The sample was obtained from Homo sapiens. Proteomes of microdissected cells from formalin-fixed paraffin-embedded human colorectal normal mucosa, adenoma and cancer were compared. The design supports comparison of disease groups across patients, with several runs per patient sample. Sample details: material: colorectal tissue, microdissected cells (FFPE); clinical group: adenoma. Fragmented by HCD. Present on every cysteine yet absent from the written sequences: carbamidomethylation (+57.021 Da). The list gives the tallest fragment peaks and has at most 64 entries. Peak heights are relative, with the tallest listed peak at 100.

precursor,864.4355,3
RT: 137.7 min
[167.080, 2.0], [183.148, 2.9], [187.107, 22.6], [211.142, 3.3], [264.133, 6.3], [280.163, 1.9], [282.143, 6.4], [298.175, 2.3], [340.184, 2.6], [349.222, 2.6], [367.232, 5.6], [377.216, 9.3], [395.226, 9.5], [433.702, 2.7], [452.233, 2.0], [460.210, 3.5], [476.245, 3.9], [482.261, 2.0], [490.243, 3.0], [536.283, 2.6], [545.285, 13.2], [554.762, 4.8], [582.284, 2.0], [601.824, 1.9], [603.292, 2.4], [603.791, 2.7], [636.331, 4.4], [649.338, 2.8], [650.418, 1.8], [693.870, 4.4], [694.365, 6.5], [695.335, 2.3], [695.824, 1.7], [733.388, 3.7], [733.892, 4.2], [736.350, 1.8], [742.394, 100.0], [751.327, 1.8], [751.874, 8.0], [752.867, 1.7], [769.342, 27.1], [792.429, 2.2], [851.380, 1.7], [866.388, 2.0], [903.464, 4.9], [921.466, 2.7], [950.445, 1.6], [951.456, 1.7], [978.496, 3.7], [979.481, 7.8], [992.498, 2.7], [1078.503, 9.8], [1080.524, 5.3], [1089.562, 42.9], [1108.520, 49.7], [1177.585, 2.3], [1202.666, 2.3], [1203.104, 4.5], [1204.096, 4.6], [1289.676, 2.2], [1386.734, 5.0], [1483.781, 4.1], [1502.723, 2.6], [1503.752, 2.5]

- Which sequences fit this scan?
  TSDRPPDPLEPPSLPAERPGPPTPA 0.99

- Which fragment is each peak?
  y15 2+ at 742.394; b10 at 1108.520; y11 at 1089.562; b7 at 769.342; y2 at 187.107; y11 2+ at 545.285; internal PPSL at 395.226; b14 2+ at 751.874; b9 at 979.481; internal PPS at 282.143; internal PPS-H2O at 264.133; a10 at 1080.524; y14 at 1386.734; y9-H2O at 903.464; b10 2+ at 554.762; b23 2+ at 1203.104; y7 at 636.331; y14 2+ at 693.870; y15-NH3 2+ at 733.892; y15 at 1483.781; y15-H2O 2+ at 733.388; b18 2+ at 978.496; b4 at 460.210; internal PL at 211.142; b9 2+ at 490.243; internal PL-CO at 183.148; y10 at 992.498; b8 2+ at 433.702; b11 2+ isotope at 603.791; y9 at 921.466; y11-H2O 2+ at 536.283; b14 at 1502.723; internal PLE at 340.184; b11 2+ at 603.292; b13 2+ at 695.335; internal PSL at 298.175; y12 at 1202.666; y8 at 792.429; y13 at 1289.676; y5 at 482.261; b8 at 866.388; y9-H2O 2+ at 452.233; internal PSL-H2O at 280.163; y12 2+ at 601.824; b7-H2O at 751.327

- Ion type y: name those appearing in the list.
  y2, y5, y7, y8, y9, y10, y11, y12, y13, y14 and y15.

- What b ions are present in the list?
  b4, b7, b8, b9, b10, b11, b13, b14, b18 and b23.

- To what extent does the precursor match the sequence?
  Calculated m/z: 864.4415; error: -7.0 ppm.

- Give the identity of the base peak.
  m/z 742.394 represents y15 2+, namely the last 15 residues (PPSLPAERPGPPTPA), charge 2+.